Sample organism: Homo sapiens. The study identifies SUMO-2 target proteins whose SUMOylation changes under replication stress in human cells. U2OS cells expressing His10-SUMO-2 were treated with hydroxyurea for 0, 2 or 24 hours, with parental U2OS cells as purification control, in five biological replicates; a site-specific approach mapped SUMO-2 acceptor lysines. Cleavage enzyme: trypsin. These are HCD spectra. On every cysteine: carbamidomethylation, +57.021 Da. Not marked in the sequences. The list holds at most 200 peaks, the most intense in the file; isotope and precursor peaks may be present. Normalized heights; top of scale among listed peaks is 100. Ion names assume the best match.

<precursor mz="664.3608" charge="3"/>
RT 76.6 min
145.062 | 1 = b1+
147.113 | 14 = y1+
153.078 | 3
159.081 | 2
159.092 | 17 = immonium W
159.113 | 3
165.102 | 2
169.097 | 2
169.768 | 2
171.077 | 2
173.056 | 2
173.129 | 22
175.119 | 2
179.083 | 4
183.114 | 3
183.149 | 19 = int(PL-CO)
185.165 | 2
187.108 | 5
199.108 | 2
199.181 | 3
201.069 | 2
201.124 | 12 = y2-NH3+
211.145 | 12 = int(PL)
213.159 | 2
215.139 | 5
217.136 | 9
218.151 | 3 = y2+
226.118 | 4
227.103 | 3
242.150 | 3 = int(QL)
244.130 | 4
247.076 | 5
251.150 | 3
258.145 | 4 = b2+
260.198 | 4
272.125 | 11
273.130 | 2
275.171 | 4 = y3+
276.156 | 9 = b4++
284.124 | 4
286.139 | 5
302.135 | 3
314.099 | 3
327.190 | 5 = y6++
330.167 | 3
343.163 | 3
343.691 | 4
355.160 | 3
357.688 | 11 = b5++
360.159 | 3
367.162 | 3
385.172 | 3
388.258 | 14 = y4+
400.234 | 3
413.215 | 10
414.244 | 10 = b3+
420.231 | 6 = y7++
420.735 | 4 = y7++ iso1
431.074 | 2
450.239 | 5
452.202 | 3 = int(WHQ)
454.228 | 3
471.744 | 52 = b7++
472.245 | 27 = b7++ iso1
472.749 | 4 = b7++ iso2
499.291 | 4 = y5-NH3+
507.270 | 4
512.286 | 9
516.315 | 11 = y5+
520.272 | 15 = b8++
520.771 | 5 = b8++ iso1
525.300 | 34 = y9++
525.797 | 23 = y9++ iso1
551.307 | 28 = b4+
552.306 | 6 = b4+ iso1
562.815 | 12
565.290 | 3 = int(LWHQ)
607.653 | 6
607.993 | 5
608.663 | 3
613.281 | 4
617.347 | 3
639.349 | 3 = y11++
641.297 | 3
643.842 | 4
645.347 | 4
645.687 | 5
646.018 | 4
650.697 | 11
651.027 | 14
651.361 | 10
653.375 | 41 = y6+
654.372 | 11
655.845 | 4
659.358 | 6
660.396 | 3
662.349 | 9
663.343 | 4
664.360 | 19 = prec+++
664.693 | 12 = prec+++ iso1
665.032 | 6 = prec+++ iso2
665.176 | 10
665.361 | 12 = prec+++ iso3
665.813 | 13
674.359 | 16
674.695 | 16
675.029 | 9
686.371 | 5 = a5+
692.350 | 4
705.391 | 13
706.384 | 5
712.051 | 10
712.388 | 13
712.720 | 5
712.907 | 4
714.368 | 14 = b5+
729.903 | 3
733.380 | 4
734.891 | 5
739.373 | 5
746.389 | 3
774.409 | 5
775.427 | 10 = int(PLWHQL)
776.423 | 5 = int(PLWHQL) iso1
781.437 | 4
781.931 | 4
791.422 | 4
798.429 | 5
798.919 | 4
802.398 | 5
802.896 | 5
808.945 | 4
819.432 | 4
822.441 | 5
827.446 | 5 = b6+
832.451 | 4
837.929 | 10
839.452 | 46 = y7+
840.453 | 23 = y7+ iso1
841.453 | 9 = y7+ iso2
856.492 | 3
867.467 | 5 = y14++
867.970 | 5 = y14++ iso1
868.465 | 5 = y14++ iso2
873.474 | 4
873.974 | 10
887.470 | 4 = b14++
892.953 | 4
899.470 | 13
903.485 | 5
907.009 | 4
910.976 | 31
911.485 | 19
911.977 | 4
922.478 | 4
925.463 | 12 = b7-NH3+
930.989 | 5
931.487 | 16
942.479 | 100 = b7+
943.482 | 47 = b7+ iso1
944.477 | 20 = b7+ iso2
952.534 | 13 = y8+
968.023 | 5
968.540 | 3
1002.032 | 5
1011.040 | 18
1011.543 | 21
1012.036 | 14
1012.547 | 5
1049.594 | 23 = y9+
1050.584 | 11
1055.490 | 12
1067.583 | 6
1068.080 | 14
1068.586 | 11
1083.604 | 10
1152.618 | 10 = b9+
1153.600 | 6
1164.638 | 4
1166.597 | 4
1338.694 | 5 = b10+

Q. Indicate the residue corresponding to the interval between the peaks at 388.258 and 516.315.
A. The match is glutamine (Q): gap 128.057, residue mass 128.059.

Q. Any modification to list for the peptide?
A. Modified: yes (carbamylation on the N-terminus).

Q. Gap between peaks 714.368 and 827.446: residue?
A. Gap: 113.078 | Match: leucine or isoleucine (L/I) | Residue mass: 113.084

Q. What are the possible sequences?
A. (carb)-TIRHYLDPLWHQLGAK
Assignment confidence: 0.99
Alternatives: nothing close